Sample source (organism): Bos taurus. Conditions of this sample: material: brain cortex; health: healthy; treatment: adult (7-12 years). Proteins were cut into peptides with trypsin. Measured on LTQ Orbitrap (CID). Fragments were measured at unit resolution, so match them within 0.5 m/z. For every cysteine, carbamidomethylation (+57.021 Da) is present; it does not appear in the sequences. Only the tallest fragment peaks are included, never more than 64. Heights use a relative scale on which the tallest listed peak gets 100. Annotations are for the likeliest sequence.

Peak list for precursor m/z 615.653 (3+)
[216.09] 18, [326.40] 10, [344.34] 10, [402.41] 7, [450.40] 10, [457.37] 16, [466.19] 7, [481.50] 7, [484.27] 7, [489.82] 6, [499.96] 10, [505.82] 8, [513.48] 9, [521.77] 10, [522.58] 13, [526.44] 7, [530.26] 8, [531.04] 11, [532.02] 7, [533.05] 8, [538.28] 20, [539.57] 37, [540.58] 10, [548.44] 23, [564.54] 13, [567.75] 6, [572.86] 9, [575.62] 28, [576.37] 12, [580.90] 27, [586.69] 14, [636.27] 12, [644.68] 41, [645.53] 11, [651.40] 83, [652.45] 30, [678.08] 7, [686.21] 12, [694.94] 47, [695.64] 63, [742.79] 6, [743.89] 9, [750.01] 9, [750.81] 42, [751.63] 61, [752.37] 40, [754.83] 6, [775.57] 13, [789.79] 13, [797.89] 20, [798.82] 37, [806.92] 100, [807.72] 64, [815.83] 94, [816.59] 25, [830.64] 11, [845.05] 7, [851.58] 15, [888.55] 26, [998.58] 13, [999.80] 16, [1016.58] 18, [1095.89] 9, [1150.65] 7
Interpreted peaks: 450.40 -> y3; 564.54 -> y4; 651.40 -> y5; 851.58 -> y7; 1150.65 -> y10; 644.68 -> y11^2; 694.94 -> y12^2; 751.63 -> y13^2; 815.83 -> y14^2; 216.09 -> b2; 344.34 -> b3; 457.37 -> b4; 548.44 -> b10^2; 539.57 -> b10-18^2; 326.40 -> y5^2 or b3-18; 652.45 -> y5 isotope
Assignment: SQQITHANNTVSNFKR
Estimated confidence: 0.99
Other possibilities: -
Theoretical neutral mass: 1843.9289 Da; Explained intensity: 38%; Cleavages seen: 10 of 15; From protein: Heat shock protein 105 kDa (HSPH1, Q0IIM3); Residues: 54-69; Taxon: Bos taurus; Measured neutral mass: 1843.937 Da; Stretches of unproven order: S1-Q2, A7-N9, F14-R16